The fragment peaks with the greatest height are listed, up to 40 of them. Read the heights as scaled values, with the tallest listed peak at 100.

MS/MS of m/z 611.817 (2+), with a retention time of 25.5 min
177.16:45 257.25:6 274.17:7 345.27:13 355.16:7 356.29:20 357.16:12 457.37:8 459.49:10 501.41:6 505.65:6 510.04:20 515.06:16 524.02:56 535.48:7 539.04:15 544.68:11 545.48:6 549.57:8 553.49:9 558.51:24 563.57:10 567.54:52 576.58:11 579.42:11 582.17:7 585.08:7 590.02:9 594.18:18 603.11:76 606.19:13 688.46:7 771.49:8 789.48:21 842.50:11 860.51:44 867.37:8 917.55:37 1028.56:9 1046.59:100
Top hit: KKVTGSSTAGESA (99%)
Bond coverage: 9 of 12; From protein: Receptor expression-enhancing protein (REEP2, A0A6J0TAF9); Location: 254-266; Protein's organism: Pogona vitticeps; Measured neutral mass: 1221.619 Da
Annotation: 177.16 y2 | 867.37 y10 | 257.25 b2 | 356.29 b3 | 457.37 b4 | 688.46 b7 | 789.48 b8 | 860.51 b9 | 917.55 b10 | 459.49 b10++ | 1046.59 b11 | 524.02 b11++ | 567.54 b12++ | 539.04 y12-H2O++ | 771.49 b8-H2O | 842.50 b9-H2O | 1028.56 b11-H2O | 603.11 prec-H2O++

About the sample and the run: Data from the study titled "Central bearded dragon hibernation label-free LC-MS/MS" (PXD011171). The sample analysed here came from Pogona vitticeps. Peptides were produced with trypsin as the protease. Mass spectrometer used: Orbitrap Fusion Lumos. Fragments were measured at unit resolution, so match them within 0.5 m/z.